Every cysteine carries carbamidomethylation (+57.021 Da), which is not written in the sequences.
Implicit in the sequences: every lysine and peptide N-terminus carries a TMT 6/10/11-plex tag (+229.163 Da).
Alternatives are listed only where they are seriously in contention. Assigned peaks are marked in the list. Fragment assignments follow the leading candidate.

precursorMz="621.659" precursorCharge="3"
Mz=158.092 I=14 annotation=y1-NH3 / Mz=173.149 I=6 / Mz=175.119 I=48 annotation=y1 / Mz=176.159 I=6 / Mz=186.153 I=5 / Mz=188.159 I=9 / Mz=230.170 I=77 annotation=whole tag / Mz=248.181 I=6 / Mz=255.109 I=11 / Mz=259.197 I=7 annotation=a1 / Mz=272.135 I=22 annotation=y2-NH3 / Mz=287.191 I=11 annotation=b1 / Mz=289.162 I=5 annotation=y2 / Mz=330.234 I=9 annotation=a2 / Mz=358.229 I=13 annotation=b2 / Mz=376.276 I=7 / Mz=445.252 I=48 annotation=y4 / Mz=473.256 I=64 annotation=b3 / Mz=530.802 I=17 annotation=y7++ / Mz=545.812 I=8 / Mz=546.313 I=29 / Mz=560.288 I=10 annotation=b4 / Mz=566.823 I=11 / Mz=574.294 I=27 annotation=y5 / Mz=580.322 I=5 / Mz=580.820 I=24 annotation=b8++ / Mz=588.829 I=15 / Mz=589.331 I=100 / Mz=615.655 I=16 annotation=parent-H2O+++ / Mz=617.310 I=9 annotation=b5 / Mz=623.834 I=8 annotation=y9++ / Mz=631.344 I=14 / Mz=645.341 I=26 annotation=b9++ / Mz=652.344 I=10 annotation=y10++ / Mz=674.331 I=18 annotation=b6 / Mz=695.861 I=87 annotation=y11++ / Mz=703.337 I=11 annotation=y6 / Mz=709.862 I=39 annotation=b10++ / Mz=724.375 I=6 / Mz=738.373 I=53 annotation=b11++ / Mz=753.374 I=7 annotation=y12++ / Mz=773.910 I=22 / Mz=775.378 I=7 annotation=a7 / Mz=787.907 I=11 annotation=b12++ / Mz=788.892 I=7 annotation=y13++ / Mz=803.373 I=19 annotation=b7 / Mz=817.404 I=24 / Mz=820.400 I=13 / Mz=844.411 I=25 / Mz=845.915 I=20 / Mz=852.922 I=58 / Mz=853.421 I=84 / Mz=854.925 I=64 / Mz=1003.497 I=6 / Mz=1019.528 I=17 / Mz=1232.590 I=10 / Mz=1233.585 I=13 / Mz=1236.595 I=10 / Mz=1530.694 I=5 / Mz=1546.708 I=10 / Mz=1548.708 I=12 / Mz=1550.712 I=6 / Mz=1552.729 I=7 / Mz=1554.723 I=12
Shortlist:
1. GADSGGEKEEGVNR 99%
Modified residues: only the fixed ones
Matched intensity: 52%
Bonds covered: 13 of 13
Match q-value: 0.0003
Taxon: Rattus norvegicus
Precursor neutral mass: 1861.955 Da

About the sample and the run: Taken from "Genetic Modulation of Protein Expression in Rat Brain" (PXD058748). The sample comes from Rattus norvegicus. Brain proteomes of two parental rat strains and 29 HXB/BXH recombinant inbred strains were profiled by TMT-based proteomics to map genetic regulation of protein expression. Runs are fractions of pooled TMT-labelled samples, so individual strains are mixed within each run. Recorded for this sample: material: whole brain. Cleavage enzyme: trypsin. Instrument and fragmentation method: Orbitrap Fusion, HCD.